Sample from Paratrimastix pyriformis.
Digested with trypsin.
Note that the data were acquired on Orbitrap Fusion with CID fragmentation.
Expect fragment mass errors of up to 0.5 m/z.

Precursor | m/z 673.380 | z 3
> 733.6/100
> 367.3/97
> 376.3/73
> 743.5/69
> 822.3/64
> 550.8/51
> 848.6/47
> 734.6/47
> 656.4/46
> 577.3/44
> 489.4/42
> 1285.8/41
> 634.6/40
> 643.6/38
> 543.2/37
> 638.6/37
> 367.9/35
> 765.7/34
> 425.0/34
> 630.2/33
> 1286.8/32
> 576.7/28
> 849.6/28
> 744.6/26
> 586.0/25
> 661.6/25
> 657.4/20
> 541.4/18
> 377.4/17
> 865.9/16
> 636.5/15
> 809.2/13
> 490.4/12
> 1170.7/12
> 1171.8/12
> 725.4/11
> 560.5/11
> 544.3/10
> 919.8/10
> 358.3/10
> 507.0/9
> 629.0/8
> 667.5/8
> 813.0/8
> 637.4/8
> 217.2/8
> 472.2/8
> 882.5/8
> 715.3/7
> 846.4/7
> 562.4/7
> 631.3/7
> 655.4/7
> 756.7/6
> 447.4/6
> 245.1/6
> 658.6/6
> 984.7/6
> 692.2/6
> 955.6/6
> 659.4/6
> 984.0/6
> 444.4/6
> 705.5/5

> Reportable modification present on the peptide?
Yes. What should be reported: a TMT 6/10/11-plex tag on the N-terminus and a TMT 6/10/11-plex tag on K15.

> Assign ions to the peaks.
733.6 y4; 367.3 y4^2; 376.3 y1; 743.5 b5; 822.3 b14^2; 848.6 y5; 734.6 y4 13C; 656.4 b4; 489.4 y2; 1285.8 b11; 634.6 b11-18^2; 643.6 b11^2; 543.2 b3; 638.6 y10^2; 765.7 b13^2; 425.0 y5^2; 1286.8 b11 13C; 849.6 y5 13C; 744.6 b5 13C; 586.0 b10^2; 657.4 b4 13C; 541.4 b9-18^2; 377.4 y1 13C; 636.5 y3; 490.4 y2 13C; 1170.7 b10; 725.4 b5-18; 544.3 b3 13C; 919.8 y6; 358.3 y1-18; 507.0 b8^2; 667.5 prec-18^3; 813.0 b14-18^2; 637.4 y3 13C; 472.2 b2; 245.1 y2^2; 955.6 b7; 444.4 a2

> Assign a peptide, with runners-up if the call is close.
(tmt)-LEALSPDGSADPFLK(tmt) [confident]

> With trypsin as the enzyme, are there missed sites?
Zero missed sites.

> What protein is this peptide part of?
Phosphatidylinositol-3 (PAPYR_5526, A0ABQ8UHN8), residues 788 to 802.

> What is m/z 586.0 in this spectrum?
The peak at m/z 586.0 comes from b10^2, that is, the first 10 residues (LEALSPDGSA), charge 2+.